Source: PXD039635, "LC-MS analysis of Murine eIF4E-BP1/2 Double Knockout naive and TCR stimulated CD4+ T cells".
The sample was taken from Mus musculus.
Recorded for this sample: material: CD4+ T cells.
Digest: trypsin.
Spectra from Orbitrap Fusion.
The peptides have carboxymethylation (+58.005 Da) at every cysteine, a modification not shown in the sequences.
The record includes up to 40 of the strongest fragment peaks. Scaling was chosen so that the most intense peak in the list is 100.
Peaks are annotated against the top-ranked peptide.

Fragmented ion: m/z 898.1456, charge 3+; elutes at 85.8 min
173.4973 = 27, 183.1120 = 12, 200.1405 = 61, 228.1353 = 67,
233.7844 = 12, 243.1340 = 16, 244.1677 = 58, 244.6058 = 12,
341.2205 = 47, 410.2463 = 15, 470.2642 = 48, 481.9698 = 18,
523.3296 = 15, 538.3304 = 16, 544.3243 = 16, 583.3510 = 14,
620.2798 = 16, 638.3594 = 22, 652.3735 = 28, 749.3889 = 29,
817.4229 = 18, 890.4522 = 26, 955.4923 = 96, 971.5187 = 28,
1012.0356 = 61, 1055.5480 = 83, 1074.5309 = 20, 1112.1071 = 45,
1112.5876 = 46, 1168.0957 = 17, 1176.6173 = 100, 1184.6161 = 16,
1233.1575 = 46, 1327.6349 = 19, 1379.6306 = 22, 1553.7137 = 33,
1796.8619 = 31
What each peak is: 244.1677: y2, 638.3594: y6, 971.5187: y9, 749.3889: y14++, 955.4923: y18++, 1012.0356: y19++, 1055.5480: y20++, 1176.6173: y22++, 1233.1575: y23++, 228.1353: b2, 341.2205: b3, 470.2642: b4, 583.3510: b5, 1112.1071: b21++, 1168.0957: y22-NH3++, 652.3735: b6-H2O, 200.1405: a2, 243.1340: int IE
Best candidate: NLIELSLLPSDTGRPDVFSPAPEPK (secure)
Formula: C121H194N30O39
Mass error: +1.1 ppm
Bond coverage: 11 of 24
Protein's organism: Mus musculus
Precursor neutral mass: 2691.415 Da